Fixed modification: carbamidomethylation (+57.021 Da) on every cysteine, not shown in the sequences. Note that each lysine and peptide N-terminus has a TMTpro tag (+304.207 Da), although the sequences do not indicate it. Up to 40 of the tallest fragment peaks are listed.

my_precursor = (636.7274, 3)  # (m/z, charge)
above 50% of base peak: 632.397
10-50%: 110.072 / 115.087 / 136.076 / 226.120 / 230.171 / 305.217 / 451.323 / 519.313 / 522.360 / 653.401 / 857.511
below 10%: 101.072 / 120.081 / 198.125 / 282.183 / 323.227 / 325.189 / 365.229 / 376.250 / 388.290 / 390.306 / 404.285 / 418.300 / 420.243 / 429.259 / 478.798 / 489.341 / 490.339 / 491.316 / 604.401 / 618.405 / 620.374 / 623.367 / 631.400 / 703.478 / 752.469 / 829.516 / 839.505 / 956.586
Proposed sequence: DVLPQVLSVMAK, 90%
PTMs: only the fixed ones | Precursor mass error: +10.1 ppm | Organism: Mus musculus | Measured neutral mass: 1907.160 Da
What each peak is: {"b3": 632.397, "internal PQ": 226.120, "b5": 857.511, "y1": 451.323, "b2": 519.313, "y2": 522.360, "y3": 653.401, "intact tag": 305.217, "b1": 420.243, "y5": 839.505, "internal PQV": 325.189, "a3": 604.401, "b6": 956.586, "a5": 829.516, "internal PQ-CO": 198.125, "y4": 752.469, "a2": 491.316, "Imm-Q": 101.072}

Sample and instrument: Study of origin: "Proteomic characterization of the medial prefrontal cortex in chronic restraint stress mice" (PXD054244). Species: Mus musculus. Medial prefrontal cortex lysed in SDS buffer with protease inhibitors, reduced with DTT, alkylated with iodoacetamide, acetone precipitated, digested, TMT labelled; LC-MS/MS on Orbitrap Fusion Lumos. The peptides result from digestion with trypsin. The experiment used Orbitrap Fusion Lumos as its mass spectrometer.